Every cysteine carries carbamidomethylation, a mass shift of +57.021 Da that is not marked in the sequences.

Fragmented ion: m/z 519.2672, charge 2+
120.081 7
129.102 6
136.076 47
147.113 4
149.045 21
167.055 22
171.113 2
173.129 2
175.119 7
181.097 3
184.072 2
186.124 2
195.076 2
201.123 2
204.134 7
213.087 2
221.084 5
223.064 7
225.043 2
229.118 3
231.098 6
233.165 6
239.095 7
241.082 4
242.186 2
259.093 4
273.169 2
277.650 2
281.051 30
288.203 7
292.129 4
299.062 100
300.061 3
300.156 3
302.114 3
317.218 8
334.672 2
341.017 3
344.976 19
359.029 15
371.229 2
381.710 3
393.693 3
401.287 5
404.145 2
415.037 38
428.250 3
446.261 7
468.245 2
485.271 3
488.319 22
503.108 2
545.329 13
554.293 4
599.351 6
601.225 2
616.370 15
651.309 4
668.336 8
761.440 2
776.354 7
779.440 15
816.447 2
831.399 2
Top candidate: EEYQSLIR (almost certain, 99%)
Calculated monoisotopic mass: 1036.5189 Da
Mass error: +0.9 ppm
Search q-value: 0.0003
Protein's organism: Homo sapiens
Observed mass: 1036.520 Da
Residues whose order the peaks leave open: Y3-Q4
Fragment annotation: 136.076 [imm(Y)]; 175.119 [y_1]; 231.098 [a_2]; 241.082 [b_2-H2O]; 259.093 [b_2]; 288.203 [y_2]; 381.710 [y_6-NH3^2+]; 401.287 [y_3]; 404.145 [b_3-H2O]; 488.319 [y_4]; 599.351 [y_5-NH3]; 779.440 [y_6]

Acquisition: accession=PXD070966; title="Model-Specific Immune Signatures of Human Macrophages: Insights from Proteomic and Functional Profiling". The analysed material came from Homo sapiens. Cells lysed in RIPA buffer with protease and phosphatase inhibitors; 25 µg protein digested with the iST kit (trypsin, 2 h) on a PreON robot; label-free LC-MS/MS on an Orbitrap Exploris 480. Digestion protease: trypsin. The fragmentation method was HCD, and the measurements were made on Orbitrap Exploris 480.